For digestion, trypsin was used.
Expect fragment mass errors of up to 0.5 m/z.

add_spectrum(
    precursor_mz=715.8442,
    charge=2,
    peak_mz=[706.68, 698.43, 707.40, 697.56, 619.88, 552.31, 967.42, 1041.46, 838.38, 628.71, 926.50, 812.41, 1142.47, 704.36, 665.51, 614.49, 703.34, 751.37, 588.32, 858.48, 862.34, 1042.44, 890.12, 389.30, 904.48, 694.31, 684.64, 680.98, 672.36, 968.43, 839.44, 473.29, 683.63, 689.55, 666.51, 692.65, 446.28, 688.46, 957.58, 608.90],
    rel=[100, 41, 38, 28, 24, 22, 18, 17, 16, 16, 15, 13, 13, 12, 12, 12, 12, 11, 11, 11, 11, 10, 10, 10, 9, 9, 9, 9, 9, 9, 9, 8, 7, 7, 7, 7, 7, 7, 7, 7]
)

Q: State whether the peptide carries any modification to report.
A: No, none to report.

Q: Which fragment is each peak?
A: 389.30 y3, 552.31 y4, 665.51 y5, 812.41 y6, 926.50 y7, 1041.46 y8, 1142.47 y9, 672.36 y11++, 862.34 b8-NH3, 706.68 prec-H2O++

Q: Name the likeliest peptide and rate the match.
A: SSNTDNFLYELK
Match confidence: 0.99

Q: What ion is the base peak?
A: Assignment for m/z 706.68: prec-H2O++, i.e. the whole peptide after loss of water.

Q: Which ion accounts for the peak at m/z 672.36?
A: Ion: y11++. m/z: 672.36. Corresponds to the last 11 residues (SNTDNFLYELK), charge 2+.